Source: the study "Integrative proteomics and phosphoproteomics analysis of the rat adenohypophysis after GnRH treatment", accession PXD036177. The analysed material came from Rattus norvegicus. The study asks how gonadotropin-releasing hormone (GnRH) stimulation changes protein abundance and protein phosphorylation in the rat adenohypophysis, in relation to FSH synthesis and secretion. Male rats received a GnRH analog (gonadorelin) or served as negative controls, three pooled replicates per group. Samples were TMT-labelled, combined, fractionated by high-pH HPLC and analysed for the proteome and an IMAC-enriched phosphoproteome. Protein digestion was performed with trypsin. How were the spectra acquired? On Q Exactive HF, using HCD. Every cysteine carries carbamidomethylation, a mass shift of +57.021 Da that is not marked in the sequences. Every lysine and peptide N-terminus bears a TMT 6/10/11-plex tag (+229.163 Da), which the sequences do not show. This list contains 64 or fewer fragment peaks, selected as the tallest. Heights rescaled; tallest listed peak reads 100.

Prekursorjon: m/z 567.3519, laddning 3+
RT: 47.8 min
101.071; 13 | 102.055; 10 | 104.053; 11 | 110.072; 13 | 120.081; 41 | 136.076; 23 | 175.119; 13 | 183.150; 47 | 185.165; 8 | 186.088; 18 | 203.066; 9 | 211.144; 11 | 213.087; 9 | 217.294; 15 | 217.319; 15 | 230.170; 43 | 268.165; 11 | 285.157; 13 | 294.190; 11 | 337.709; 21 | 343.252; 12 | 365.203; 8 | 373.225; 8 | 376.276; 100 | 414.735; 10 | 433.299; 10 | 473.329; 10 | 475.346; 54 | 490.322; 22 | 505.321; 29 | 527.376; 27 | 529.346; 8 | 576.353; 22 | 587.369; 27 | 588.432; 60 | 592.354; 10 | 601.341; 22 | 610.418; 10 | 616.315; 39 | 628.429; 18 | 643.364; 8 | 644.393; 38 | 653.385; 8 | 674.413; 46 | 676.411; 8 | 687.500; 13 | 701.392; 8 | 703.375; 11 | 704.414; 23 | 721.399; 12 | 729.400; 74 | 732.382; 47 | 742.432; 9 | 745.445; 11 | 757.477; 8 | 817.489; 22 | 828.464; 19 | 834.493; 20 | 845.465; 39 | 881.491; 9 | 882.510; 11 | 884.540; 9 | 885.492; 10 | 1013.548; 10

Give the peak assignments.
101.07 is Q immonium; 102.06 is E immonium; 230.17 is cleaved tag; 285.16 is internal-VGQ; 376.28 is y1; 475.35 is y2; 588.43 is y3; 616.32 is b4; 687.50 is y4; 729.40 is b5; 828.46 is b6; 885.49 is b7; 1013.55 is b8

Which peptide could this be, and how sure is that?
- DAEALVGQVLVK (confidence 0.99)